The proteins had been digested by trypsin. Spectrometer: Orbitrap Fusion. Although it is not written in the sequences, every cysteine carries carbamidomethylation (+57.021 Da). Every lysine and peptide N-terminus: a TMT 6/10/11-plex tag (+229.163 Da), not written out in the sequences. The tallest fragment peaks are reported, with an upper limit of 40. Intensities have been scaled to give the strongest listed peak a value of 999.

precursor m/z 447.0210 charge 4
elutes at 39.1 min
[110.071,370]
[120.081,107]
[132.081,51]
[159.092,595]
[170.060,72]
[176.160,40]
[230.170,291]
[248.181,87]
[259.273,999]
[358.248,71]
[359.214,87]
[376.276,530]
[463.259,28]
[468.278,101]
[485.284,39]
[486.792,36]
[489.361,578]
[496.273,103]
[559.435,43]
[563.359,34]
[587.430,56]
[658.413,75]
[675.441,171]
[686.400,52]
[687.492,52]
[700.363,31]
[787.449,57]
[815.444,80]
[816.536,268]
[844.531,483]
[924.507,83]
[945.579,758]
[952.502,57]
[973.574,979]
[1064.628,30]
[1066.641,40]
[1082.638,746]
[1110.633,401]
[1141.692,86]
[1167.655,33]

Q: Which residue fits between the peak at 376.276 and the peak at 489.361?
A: Peak-to-peak difference 113.085; matches leucine or isoleucine (L/I), residue mass 113.084.

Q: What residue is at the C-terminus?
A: Lysine, i.e. K.

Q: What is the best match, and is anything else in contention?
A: KQEEHWLK (0.99)

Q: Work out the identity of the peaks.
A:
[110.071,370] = imm H
[120.081,107] = ?
[132.081,51] = ?
[159.092,595] = imm W
[170.060,72] = ?
[176.160,40] = ?
[230.170,291] = tag ion
[248.181,87] = ?
[259.273,999] = ?
[358.248,71] = b2(2+)
[359.214,87] = ?
[376.276,530] = y1
[463.259,28] = ?
[468.278,101] = ?
[485.284,39] = ?
[486.792,36] = ?
[489.361,578] = y2
[496.273,103] = ?
[559.435,43] = a1
[563.359,34] = ?
[587.430,56] = b1
[658.413,75] = y3-17
[675.441,171] = y3
[686.400,52] = ?
[687.492,52] = a2
[700.363,31] = ?
[787.449,57] = ?
[815.444,80] = ?
[816.536,268] = a3
[844.531,483] = b3
[924.507,83] = ?
[945.579,758] = a4
[952.502,57] = ?
[973.574,979] = b4
[1064.628,30] = ?
[1066.641,40] = ?
[1082.638,746] = a5
[1110.633,401] = b5
[1141.692,86] = ?
[1167.655,33] = ?

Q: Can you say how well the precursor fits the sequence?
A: The mass error is -0.2 ppm, as the calculated m/z is 447.0211.

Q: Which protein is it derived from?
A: Surfactin synthase subunit 1 (srfAA, P27206), residues 2275 to 2282.

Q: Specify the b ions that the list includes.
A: b1, b2, b3, b4 and b5.

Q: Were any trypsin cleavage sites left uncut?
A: The missed-cleavage count is 1, with no cut after K1.